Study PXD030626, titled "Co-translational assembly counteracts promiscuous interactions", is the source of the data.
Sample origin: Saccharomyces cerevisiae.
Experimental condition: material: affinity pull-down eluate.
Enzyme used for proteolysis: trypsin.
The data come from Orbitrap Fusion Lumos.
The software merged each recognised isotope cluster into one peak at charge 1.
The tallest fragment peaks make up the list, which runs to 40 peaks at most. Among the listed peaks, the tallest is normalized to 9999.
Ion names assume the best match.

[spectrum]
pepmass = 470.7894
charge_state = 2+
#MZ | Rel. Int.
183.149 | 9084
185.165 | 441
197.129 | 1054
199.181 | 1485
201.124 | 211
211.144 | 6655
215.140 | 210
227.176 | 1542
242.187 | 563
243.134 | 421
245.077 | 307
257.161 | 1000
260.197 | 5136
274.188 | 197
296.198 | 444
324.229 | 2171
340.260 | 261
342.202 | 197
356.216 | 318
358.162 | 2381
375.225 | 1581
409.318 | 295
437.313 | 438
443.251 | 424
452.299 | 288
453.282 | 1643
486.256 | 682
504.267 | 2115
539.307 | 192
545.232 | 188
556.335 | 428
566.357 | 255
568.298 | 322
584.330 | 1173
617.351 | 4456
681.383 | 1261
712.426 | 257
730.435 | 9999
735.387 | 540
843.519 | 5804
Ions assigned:
y_2+ +LK 260.197
y_3+ +D 375.225
y_4+ +E 504.267
y_5+ +I 617.351
y_6+ +I 730.435
y_7+ +L 843.519
b_2+ +PL 211.144
b_3+ +I 324.229
b_4+ +I 437.313
b_5+ +E 566.357
b_6+ +D 681.383
y_2-H2O+ 242.187
y_4-H2O+ 486.256
y_6-H2O+ 712.426
a_2+ 183.149
a_4+ 409.318
int LI-CO 199.181
int IE-CO 215.140
int LI 227.176
int IE 243.134
int ED 245.077
int LII 340.260
int IIE 356.216
int IED 358.162
Top hit: PLIIEDLK [very strong, 99%]
Modifications: none | Precursor mass error: +0.2 ppm | Neutral mass: 939.564 Da | Residues the ladder does not order: L7-K8